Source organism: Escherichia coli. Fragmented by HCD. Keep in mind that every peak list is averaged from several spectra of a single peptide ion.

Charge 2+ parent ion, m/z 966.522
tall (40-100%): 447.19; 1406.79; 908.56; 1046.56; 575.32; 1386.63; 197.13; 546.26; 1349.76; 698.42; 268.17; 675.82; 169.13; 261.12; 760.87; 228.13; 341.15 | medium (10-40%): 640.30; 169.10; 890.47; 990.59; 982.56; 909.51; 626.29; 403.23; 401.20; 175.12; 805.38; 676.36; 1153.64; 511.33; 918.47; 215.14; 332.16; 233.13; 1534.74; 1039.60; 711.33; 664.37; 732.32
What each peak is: 1406.79 -> y13, 908.56 -> y8, 1349.76 -> y12, 698.42 -> y6, 268.17 -> int(LGP), 403.23 -> y3, 175.12 -> y1, 1153.64 -> y10, 1039.60 -> y9
Peptide call: AGPGS(+43.01)LGPVNMPIPVVIDR (0.90)
Modified residues: carbamylation on S5 | Calculated monoisotopic mass: 1931.0299 Da | Share of listed intensity explained: 26% | Backbone bonds with an ion: 8 of 18 | Order not fixed by the main ion series: A1-L6, P8-V9, P12-I13, P14-V16, I17-D18